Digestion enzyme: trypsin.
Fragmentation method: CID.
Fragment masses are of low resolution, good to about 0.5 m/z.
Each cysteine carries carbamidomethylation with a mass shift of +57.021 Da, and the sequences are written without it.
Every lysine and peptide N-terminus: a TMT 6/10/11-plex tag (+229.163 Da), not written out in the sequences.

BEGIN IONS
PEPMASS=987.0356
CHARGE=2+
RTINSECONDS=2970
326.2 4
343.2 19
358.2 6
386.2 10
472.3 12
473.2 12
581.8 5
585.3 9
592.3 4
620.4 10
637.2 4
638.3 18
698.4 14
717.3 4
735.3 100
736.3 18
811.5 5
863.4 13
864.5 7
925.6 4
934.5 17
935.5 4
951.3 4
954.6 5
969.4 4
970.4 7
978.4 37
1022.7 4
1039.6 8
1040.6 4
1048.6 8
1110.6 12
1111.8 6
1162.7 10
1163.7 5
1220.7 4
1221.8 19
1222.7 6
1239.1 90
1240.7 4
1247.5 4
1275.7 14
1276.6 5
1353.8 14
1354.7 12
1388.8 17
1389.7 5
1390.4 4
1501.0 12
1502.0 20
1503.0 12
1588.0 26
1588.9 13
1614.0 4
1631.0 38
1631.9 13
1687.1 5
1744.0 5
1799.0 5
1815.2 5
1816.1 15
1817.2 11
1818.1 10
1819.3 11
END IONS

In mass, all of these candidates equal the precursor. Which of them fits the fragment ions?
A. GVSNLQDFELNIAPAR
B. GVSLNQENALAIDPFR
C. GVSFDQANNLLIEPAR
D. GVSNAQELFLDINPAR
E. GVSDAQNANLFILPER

Result: C, GVSFDQANNLLIEPAR. Counting the matched b and y ions gives 9 for A, 7 for B, 26 for C, 8 for D and 6 for E.

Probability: 99%
Identified fragments: 326.2 y3-NH3, 343.2 y3, 358.2 a2, 386.2 b2, 472.3 y4, 473.2 b3, 585.3 y5, 592.3 a4, 620.4 b4, 698.4 y6, 717.3 b5-H2O, 735.3 b5, 736.3 b5 iso1, 811.5 y7, 863.4 b6, 864.5 b6 iso1, 925.6 y8, 934.5 b7, 935.5 b7 iso1, 978.4 precursor-H2O 2+, 1022.7 y9-NH3, 1039.6 y9, 1040.6 y9 iso1, 1048.6 b8, 1110.6 y10, 1111.8 y10 iso1, 1162.7 b9, 1163.7 b9 iso1, 1220.7 y11-H2O, 1221.8 y11-NH3, 1222.7 y11-NH3 iso1, 1239.1 y11, 1275.7 b10, 1276.6 b10 iso1, 1353.8 y12, 1354.7 y12 iso1, 1388.8 b11, 1389.7 b11 iso1, 1501.0 y13, 1502.0 b12, 1503.0 b12 iso1, 1588.0 y14, 1588.9 y14 iso1, 1614.0 b13-NH3, 1631.0 b13, 1631.9 b13 iso1, 1687.1 y15, 1799.0 b15